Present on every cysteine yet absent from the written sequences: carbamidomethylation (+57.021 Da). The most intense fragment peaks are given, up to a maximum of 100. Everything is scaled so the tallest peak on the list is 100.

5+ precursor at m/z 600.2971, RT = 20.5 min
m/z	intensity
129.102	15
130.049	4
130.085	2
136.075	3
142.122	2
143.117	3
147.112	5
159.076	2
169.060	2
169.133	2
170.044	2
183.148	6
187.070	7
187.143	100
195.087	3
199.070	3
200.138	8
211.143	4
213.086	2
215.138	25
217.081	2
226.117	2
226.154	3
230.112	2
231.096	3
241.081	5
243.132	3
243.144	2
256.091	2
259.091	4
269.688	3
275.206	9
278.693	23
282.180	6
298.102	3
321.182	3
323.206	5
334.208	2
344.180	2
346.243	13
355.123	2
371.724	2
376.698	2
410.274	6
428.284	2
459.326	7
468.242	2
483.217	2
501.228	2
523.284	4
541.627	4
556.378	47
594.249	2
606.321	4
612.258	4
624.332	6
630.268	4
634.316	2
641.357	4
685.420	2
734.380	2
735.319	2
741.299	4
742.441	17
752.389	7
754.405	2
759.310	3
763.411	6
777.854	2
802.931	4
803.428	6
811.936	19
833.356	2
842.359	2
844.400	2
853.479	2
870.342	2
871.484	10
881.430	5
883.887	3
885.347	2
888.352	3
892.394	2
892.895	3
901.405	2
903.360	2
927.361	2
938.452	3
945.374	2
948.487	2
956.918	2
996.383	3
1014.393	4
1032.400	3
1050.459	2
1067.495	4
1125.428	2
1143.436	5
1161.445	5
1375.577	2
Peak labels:
147.112 y1 +K
275.206 y2 +K
346.243 y3 +A
459.326 y4 +I
556.378 y5 +P
278.693 y5++
685.420 y6 +E
742.441 y7 +G
371.724 y7++
871.484 y8 +E
763.411 y14++
811.936 y15++ +P
541.627 y15+++
948.487 y18++ +GSE
215.138 b2 +TL
344.180 b3 +E
844.400 b7
1375.577 b12
129.102 y1-H2O
130.085 y1-NH3
334.208 y6-H2O++
853.479 y8-H2O
754.405 y14-H2O++
802.931 y15-H2O++
803.428 y15-NH3++
187.143 a2
159.076 EG-CO internal
169.060 EG-H2O internal
183.148 PI-CO internal
187.070 EG internal
199.070 SE-H2O internal
200.138 KA internal
211.143 PI internal
213.086 ET-H2O internal
217.081 SE internal
226.154 PK internal
230.112 TQ internal
231.096 ET internal
241.081 EE-H2O internal
243.132 LE internal
243.144 NK internal
259.091 EE internal
282.180 PIA internal
323.206 PPK internal
410.274 PIAK internal
501.228 EENK internal
523.284 PPKAE internal
624.332 PPKAET internal
ID: TLEENKEEEGSEPPKAETQEGEPIAKK
Assignment confidence: 0.99
Mods: none
Elemental formula: C126H205N33O51
Theoretical neutral mass: 2996.4462 Da
Mass error: +1.0 ppm
Bond coverage: 14 of 26
Protein match: Peptidyl-prolyl cis-trans isomerase E (PPIE, Q9UNP9)
Taxon: Homo sapiens
Observed mass: 2996.449 Da
Stretches of unproven order: T1-L2, E4-E7, G10-E12, P14-Q19

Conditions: The biological material was derived from Homo sapiens. Sample details: clinical group: histologically normal; time: fetal; material: heart; extract: basic reversed-phase peptide fractionation; method: basic reversed-phase fractionation, LTQ Orbitrap Elite; fraction: 18. Digested with trypsin. How were the ions fragmented? By HCD.